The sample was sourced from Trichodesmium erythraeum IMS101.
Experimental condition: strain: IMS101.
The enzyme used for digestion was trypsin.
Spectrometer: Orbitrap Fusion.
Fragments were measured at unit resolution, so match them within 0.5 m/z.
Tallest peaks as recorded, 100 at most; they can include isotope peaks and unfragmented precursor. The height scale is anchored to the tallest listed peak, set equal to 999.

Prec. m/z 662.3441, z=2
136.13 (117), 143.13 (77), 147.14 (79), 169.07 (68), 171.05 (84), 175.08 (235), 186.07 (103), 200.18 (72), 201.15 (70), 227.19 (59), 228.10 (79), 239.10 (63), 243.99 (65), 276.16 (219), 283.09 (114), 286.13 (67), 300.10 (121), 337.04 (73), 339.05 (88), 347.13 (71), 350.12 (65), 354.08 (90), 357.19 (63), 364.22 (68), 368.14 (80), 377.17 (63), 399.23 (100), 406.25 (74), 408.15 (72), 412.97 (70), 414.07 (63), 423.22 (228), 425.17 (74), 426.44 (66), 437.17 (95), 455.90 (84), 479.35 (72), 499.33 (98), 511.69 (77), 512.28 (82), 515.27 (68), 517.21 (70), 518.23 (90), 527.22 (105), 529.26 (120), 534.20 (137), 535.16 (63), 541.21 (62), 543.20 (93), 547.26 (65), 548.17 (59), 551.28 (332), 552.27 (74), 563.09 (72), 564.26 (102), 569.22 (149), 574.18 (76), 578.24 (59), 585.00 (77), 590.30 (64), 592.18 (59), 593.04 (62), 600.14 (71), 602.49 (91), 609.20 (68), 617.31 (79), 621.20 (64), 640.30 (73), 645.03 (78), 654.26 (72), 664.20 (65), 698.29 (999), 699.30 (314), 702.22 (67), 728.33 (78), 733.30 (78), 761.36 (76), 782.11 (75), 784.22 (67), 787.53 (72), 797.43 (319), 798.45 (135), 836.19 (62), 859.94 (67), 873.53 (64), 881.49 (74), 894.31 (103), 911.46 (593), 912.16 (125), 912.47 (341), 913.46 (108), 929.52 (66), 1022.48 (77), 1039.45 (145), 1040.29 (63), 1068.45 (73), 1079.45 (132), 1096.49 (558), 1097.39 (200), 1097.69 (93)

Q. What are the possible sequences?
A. GGIGQNVFQFTR
How sure: confident, 99%

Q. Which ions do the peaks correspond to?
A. 175.08 = y1 | 200.18 = a3 | 228.10 = b3 | 276.16 = y2 | 399.23 = y6++ | 406.25 = y3-NH3 | 423.22 = y3 | 527.22 = b6 | 534.20 = y4-NH3 | 535.16 = y4-NH3 iso1 | 551.28 = y4 | 552.27 = y4 iso1 | 609.20 = b7-NH3 | 698.29 = y5 | 699.30 = y5 iso1 | 797.43 = y6 | 798.45 = y6 iso1 | 911.46 = y7 | 1022.48 = y8-NH3 | 1039.45 = y8 | 1040.29 = y8 iso1 | 1096.49 = y9 | 1097.39 = y9 iso1

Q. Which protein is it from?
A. DNA topoisomerase (ATP-hydrolyzing) (Tery_1901, Q114B8), residues 801 to 812.